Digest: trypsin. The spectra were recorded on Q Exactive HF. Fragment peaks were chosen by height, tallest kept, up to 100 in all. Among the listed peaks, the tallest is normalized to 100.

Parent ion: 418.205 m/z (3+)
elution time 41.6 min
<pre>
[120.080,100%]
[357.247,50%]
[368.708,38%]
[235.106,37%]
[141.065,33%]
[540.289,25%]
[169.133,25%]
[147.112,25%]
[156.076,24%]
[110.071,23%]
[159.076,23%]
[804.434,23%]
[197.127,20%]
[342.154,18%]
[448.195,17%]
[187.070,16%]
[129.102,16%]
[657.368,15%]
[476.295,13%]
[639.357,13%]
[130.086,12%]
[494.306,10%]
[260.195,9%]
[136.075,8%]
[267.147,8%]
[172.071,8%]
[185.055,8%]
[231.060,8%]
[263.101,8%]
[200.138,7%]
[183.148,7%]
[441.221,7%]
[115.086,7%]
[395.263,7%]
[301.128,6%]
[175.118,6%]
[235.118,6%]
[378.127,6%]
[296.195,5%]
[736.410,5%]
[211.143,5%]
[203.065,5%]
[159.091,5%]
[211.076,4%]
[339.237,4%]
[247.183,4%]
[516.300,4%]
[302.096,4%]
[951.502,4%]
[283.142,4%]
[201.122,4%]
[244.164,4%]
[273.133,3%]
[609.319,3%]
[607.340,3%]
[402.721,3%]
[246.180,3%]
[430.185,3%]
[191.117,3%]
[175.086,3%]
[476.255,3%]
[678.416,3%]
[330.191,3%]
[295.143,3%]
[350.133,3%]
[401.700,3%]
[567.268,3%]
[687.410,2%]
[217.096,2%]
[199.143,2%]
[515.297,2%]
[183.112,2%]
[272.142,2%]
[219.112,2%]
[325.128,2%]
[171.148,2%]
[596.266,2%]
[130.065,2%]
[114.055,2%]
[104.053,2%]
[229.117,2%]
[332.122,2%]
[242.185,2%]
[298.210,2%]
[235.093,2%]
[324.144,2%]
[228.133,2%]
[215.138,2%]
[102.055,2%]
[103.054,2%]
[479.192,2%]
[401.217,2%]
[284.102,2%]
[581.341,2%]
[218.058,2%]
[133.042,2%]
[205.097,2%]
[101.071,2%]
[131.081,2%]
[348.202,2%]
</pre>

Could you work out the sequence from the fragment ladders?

Given a precursor m/z of 418.205 and a charge of 3+, the neutral mass equals 1251.593 Da.

y ions read from the C-terminal end; the starting point is water plus a proton (19.018):
y1 147.112: +128.094 = K
y2 260.195: +113.083 = L/I
y3 357.247: +97.052 = P
y4 494.306: +137.059 = H
y5 657.368: +163.062 = Y
y6 804.434: +147.066 = F
y7 951.502: +147.068 = F
The whole peptide (MH+) lies 301.10 above the last y ion, matching a gap consistent with D + W

b series | from N-terminus | start H+ (1.007):
b? 187.070: +186.063 = a gap consistent with W, or A + D, or E + G
b? 302.096: +115.026 = D

Partial sequence: [gap 186.063]DFFYHPLK. Any L could be I.

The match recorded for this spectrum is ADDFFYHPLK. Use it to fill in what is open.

The gap of 186.063 is AD, calculated 186.064.
Its calculated mass is 1251.592 Da, and the precursor gives 1251.593.

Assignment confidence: 0.99
Labelled peaks: 147.112 = y(1) +K | 260.195 = y(2) +L | 357.247 = y(3) +P | 494.306 = y(4) +H | 657.368 = y(5) +Y | 804.434 = y(6) +F | 402.721 = y(6)++ | 951.502 = y(7) +F | 476.255 = y(7)++ | 187.070 = b(2) +AD | 302.096 = b(3) +D | 129.102 = y(1)-H2O | 130.086 = y(1)-NH3 | 242.185 = y(2)-H2O | 339.237 = y(3)-H2O | 476.295 = y(4)-H2O | 159.076 = a(2) | 348.202 = int HPL | 378.127 = int DDF | 448.195 = int FYH | 110.071 = Imm-H | 120.080 = Imm-F | 136.075 = Imm-Y